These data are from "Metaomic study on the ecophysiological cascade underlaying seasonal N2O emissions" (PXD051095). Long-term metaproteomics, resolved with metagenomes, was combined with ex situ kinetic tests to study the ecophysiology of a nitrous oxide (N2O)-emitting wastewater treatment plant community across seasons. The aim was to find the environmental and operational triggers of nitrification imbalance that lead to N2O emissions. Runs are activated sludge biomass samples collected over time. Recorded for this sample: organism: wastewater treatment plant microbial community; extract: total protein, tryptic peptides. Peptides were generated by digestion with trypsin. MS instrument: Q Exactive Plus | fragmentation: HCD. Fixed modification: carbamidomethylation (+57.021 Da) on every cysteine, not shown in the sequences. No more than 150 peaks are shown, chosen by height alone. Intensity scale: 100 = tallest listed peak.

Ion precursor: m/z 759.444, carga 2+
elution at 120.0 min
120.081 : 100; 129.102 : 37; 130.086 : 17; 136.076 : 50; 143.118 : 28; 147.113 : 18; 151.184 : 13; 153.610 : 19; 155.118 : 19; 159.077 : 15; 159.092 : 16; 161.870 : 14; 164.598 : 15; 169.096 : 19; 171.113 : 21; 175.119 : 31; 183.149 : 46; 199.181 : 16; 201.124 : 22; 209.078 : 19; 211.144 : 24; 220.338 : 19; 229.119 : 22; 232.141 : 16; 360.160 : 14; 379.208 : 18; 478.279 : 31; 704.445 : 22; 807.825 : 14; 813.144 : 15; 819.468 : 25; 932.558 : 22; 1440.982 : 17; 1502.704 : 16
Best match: LGTNSLLDLIVFGR
Estimated probability: 90%
Mods: none | Formula: C69H116N18O20 | Share of listed intensity explained: 39% | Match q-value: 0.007 | Observed mass: 1516.873 Da | Residues whose order the peaks leave open: L1-G2, T3-L6
Peak annotations:
120.08  imm(F)
143.12  a2
171.11  b2
175.12  y1
232.14  y2
379.21  y3
478.28  y4
704.45  y6
819.47  y7
932.56  y8